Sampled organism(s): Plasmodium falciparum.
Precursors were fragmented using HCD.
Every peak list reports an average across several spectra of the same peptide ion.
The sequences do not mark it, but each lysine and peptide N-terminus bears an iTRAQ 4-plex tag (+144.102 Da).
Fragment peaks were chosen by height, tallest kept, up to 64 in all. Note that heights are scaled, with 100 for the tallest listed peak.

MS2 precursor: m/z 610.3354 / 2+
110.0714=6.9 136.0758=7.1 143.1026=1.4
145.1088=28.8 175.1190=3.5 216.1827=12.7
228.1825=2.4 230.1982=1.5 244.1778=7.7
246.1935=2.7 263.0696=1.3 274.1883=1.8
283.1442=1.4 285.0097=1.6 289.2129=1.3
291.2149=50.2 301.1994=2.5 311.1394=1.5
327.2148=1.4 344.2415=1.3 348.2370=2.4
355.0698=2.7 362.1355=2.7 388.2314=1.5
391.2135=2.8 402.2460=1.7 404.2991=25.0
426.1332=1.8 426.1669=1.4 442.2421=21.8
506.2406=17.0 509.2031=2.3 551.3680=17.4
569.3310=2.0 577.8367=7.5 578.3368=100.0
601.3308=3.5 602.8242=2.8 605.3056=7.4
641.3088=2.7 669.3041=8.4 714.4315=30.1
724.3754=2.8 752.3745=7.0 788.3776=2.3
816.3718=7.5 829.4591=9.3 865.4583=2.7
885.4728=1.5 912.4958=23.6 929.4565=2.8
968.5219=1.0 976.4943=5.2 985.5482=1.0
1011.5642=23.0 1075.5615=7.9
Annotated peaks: 291.2149 y1 +K, 404.2991 y2 +I, 551.3680 y3 +F, 714.4315 y4 +Y, 829.4591 y5 +D, 976.4943 y6 +M[Oxidation], 244.1778 b1 +V, 391.2135 b2 +M[Oxidation], 506.2406 b3 +D, 669.3041 b4 +Y, 816.3718 b5 +F, 929.4565 b6 +I, 274.1883 y1-NH3, 912.4958 y6-CH4SO, 327.2148 b2-CH4SO, 442.2421 b3-CH4SO, 605.3056 b4-CH4SO, 752.3745 b5-CH4SO, 865.4583 b6-CH4SO, 216.1827 a1, 641.3088 a4, 788.3776 a5, 578.3368 prec-CH4SO^2, 601.3308 prec-H2O^2, 263.0696 internal-M[Oxidation]D, 283.1442 internal-YF-CO, 311.1394 internal-YF, 426.1332 internal-M[Oxidation]DY, 426.1669 internal-DYF, 136.0758 immonium Y, 145.1088 tag ion
Candidate: VM[Oxidation]DYFIK
Probability correct: 99%
Molecular formula: C52[13C]6H90N10[15N]2O14S
Calculated monoisotopic mass: 1218.6562 Da
Explained intensity: 82%